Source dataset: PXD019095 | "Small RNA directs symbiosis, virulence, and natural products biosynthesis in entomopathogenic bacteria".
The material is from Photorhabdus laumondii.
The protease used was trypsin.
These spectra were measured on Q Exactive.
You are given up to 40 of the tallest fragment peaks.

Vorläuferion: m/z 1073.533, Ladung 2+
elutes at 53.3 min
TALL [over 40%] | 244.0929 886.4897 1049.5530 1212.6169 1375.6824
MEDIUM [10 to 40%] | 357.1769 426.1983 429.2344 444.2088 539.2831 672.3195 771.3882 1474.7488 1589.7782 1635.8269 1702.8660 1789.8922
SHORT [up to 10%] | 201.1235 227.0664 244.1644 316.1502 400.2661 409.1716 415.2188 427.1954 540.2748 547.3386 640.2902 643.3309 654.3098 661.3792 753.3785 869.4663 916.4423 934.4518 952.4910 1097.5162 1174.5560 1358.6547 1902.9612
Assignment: DQLSLDVYYYPQNFRPK
Probability: 99%
Theoretical neutral mass: 2145.0531 Da
Explained intensity: 94%
Cleavages seen: 13 of 16
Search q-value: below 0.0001
Protein's organism: Photorhabdus laumondii
Neutral mass: 2145.051 Da
Residues whose order the peaks leave open: D1-Q2, P11-Q12, P16-K17
What each peak is:
y2 +PK	244.16
y3 +R	400.27
y4 +F	547.34
y5 +N	661.38
y7 +PQ	886.49
y8 +Y	1049.55
y9 +Y	1212.62
y10 +Y	1375.68
y11 +V	1474.75
y12 +D	1589.78
y13 +L	1702.87
y14 +S	1789.89
b2 +DQ	244.09
b3 +L	357.18
b4 +S	444.21
b6 +LD	672.32
b7 +V	771.39
b8 +Y	934.45
b9 +Y	1097.52
y7-NH3	869.47
y10-NH3	1358.65
b2-NH3	227.07
b4-H2O	426.20
b5-H2O	539.28
b6-H2O	654.31
b7-H2O	753.38
b8-H2O	916.44
internal-LS	201.12
internal-SLD	316.15
internal-SLDV	415.22
internal-LSLD	429.23
internal-PQNFR	643.33
b4-H2O iso1	427.20